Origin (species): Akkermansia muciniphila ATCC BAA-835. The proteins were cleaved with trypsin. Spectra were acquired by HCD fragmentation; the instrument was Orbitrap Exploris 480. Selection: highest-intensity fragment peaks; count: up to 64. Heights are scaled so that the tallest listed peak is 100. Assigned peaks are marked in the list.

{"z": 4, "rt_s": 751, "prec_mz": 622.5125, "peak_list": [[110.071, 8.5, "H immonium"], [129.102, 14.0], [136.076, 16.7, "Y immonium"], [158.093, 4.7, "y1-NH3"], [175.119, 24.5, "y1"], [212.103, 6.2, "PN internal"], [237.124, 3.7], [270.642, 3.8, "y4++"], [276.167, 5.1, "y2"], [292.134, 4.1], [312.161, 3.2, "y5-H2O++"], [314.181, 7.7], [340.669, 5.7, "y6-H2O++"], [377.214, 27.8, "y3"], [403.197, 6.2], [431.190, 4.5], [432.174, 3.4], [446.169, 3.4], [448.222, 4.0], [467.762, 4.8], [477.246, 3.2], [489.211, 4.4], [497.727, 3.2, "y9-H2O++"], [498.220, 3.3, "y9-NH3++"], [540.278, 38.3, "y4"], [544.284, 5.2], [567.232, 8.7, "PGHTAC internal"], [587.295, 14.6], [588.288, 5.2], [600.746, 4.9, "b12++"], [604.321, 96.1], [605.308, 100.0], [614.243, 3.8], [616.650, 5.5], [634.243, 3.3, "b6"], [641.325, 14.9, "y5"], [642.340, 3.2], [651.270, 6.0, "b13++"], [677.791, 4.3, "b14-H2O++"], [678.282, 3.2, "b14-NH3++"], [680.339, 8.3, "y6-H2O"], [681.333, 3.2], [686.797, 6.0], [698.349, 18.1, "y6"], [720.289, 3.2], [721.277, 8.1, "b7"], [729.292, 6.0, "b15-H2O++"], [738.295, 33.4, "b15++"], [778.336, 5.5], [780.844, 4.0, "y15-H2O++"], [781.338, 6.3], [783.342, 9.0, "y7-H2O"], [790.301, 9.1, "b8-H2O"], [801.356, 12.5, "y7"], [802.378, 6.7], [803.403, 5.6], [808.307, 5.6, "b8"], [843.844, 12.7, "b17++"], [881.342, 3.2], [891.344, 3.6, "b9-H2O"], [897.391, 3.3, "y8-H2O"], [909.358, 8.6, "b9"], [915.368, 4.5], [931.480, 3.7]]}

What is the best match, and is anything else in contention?
KCQNCGSSTPGHTACPNCGTYTTR
ID confidence: near certain, 99%
Alternatives: n/a

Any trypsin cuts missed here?
Cleavage did not occur after K1; the total is 1.

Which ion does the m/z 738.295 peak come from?
Peak at m/z 738.295, assigned b15++: the first 15 residues (KCQNCGSSTPGHTAC), charge 2+.

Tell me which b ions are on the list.
b6, b7, b8, b9, b12, b13, b15 and b17.

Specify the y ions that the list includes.
y1, y2, y3, y4, y5, y6 and y7.